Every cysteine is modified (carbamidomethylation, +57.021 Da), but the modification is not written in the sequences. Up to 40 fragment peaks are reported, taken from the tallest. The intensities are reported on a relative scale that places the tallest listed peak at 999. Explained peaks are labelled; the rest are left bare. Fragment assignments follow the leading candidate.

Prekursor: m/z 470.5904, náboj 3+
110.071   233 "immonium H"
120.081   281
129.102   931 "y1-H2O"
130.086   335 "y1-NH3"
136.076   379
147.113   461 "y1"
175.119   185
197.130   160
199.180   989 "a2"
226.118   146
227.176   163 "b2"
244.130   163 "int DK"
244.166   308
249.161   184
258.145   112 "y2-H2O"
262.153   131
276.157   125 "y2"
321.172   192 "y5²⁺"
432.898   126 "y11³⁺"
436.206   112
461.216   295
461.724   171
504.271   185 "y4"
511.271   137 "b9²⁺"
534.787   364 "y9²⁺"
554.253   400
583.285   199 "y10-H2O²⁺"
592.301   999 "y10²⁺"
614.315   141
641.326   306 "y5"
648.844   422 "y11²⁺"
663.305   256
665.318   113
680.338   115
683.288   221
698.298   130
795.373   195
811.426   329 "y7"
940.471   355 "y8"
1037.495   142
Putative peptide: LIDKEGIHDLEK
Chance of being right: 0.90
Lower-ranked matches: none in contention
Modifications: none | Formula: C62H104N16O21 | Monoisotopic mass: 1408.7562 Da | Precursor mass error: -4.8 ppm | Intensity explained: 64% | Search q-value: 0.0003 | Measured neutral mass: 1408.749 Da | Stretches of unproven order: G6-I7

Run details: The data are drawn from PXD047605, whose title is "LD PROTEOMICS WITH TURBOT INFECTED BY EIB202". The sample comes from Scophthalmus maximus. Conditions of this sample: material: liver lipid droplets; time: 48 hours post-injection; treatment: PBS injection (control). Digest: trypsin. Spectra from Q Exactive HF, fragmentation method HCD.